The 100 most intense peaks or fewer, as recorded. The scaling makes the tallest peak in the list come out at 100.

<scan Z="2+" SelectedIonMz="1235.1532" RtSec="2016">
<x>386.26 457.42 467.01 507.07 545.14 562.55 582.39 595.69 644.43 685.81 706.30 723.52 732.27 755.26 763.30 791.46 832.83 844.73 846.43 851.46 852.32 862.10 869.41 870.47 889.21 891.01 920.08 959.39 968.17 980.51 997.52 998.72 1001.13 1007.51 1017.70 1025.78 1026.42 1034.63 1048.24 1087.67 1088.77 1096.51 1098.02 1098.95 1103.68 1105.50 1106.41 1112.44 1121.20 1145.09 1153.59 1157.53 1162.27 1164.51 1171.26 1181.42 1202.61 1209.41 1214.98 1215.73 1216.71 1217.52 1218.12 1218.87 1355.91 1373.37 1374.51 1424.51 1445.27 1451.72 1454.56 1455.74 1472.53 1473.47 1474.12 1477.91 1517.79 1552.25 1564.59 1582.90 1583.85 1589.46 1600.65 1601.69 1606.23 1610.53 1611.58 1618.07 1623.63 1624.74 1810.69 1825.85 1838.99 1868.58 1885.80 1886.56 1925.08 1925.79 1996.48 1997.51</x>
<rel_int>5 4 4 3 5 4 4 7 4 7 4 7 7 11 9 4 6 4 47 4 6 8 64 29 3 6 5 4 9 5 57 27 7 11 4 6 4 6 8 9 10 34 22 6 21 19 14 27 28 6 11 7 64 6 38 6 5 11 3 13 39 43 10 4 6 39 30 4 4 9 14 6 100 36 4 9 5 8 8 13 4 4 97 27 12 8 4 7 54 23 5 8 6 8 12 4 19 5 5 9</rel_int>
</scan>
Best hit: VEQVKFDATSMHVKPQVAAQQK 99%
Mods: none | Formula: C108H177N31O33S | Calculated mass: 2468.2846 Da | Precursor error: +2.9 ppm | Intensity explained: 64% | Cleavages seen: 13 of 21 | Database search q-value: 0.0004 | Precursor neutral mass: 2468.292 Da | Order not fixed by the main ion series: V1-E2, Q3-V4, F6-D7, A8-T9, M11-H12, P15-Q16, A18-Q20
Peak labels: [(386.26, "y3-NH3"), (545.14, "y5"), (644.43, "y6"), (755.26, "y7-NH3"), (846.43, "b7"), (851.46, "y8-H2O"), (852.32, "y8-NH3"), (869.41, "y8"), (870.47, "y8 13C"), (980.51, "y9-NH3"), (997.52, "y9"), (998.72, "y9 13C"), (1007.51, "y18²⁺"), (1048.24, "y19-H2O²⁺"), (1096.51, "y10"), (1098.02, "b20²⁺"), (1105.50, "b10"), (1106.41, "b10 13C"), (1121.20, "y20²⁺"), (1162.27, "b21²⁺"), (1373.37, "b12"), (1374.51, "b12 13C"), (1451.72, "y13"), (1454.56, "b13-H2O"), (1472.53, "b13"), (1473.47, "b13 13C"), (1582.90, "b14-H2O"), (1583.85, "b14-H2O 13C"), (1600.65, "b14"), (1601.69, "b14 13C"), (1623.63, "y15"), (1624.74, "y15 13C"), (1825.85, "b16"), (1885.80, "y17"), (1925.08, "b17")]

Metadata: The sample was obtained from Homo sapiens. Experimental condition: material: cultured cells; health: colorectal cancer; mixed cell lines: SW480 (non-metastatic) and SW620 (metastatic). Peptides were generated by digestion with trypsin. Tandem mass spectra were obtained on LTQ Orbitrap Velos. Fragment tolerance: 0.5 m/z.